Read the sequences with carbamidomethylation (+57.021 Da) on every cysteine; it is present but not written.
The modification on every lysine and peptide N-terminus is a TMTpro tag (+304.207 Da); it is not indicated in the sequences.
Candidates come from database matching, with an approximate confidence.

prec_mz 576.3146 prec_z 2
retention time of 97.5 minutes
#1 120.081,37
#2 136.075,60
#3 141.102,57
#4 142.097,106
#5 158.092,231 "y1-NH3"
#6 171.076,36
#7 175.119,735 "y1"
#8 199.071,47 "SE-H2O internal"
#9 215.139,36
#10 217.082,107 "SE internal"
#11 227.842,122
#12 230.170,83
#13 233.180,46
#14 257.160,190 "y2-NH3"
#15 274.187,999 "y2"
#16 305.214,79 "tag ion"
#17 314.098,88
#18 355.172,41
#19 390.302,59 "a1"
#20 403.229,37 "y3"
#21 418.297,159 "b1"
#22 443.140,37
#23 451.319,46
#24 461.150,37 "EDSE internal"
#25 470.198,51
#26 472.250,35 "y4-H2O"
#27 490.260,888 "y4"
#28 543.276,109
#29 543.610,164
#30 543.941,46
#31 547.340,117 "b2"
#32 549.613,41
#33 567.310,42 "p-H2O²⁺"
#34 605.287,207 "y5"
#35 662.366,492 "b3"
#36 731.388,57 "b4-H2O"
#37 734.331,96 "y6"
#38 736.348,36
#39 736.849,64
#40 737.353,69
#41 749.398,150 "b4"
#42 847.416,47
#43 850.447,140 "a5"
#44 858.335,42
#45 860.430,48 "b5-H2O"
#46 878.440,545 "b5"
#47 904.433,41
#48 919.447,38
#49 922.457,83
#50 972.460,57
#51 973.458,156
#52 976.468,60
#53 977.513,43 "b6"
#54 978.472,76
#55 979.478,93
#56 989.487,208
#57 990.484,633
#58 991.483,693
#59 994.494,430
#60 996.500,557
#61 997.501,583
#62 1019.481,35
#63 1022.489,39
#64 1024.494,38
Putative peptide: LEDSEVR [99%]
Precursor mass error: -0.7 ppm
Matched intensity: 51%
Cleavages seen: 6 of 6
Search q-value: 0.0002
Organism: Homo sapiens
Neutral mass: 1150.615 Da

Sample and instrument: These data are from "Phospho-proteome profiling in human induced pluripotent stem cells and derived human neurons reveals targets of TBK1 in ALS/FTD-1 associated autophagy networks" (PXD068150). Taxon: Homo sapiens. Conditions of this sample: method: TMTpro 18-plex, Orbitrap HCD MS2. The enzyme used for digestion was trypsin. Frag. method: HCD.